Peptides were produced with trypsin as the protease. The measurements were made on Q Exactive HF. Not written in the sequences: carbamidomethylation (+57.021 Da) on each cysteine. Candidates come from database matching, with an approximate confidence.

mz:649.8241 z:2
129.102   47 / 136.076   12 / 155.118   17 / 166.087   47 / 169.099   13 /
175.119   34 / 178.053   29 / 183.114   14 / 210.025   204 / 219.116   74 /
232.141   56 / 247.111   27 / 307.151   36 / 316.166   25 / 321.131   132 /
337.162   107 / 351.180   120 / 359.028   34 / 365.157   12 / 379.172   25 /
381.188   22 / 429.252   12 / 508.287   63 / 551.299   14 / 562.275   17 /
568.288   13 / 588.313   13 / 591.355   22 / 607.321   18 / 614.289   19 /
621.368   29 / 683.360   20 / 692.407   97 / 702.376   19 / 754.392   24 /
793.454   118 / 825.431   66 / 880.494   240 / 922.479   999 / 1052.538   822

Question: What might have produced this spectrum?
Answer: {"VM(+15.99)GDSTALSFVR": "99%"}

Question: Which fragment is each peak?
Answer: 175.119 y1; 183.114 b2-CH4SO; 219.116 a2; 247.111 b2; 508.287 y4; 621.368 y5; 692.407 y6; 793.454 y7; 880.494 y8; 1052.538 y10
Apparently also in the isolation window: M(+15.99)VKPAFIFDGR, charge 2, m/z 648.84; its peaks: 232.141 y2; 607.321 y5; 754.392 y6; 825.431 y7; 922.479 y8